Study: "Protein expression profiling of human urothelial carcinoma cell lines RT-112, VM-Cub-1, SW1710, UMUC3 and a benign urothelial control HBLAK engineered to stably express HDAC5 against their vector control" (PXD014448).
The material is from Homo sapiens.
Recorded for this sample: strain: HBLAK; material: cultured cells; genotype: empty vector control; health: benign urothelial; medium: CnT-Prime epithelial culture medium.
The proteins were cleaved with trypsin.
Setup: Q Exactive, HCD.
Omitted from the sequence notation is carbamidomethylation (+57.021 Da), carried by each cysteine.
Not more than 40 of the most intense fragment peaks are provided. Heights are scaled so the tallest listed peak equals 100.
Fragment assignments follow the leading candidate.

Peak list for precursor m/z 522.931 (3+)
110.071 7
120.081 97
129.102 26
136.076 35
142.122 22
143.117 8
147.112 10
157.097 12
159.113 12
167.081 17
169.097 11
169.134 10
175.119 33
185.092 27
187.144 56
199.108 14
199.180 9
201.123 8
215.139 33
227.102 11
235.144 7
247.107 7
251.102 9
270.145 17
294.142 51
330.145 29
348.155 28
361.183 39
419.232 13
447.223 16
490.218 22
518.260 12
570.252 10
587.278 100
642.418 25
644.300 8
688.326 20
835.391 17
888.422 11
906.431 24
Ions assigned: y1 175.119, y3 361.183, y5 587.278, y5 2+ 294.142, y6 688.326, y7 835.391, y8 906.431, b2 215.139, y5-NH3 570.252, y8-H2O 888.422, a2 187.144, internal-PS-CO 157.097, internal-PS-H2O 167.081, internal-PS 185.092, internal-TP 199.108, internal-PE 227.102, internal-SY 251.102, internal-PSY-H2O 330.145, internal-PSY 348.155, internal-PSYV 447.223, internal-PSYVA 518.260, imm(F) 120.081, imm(Y) 136.076
Proposed sequence: ITPSYVAFTPEGER
Probability correct: 0.99
Next best: none found
Modified residues: none
Chemical formula: C71H107N17O23
Bond coverage: 7 of 13
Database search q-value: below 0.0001
Organism: Homo sapiens
Precursor neutral mass: 1565.771 Da
Order taken from the database: I1-T2, P3-V6, P10-E11, G12-E13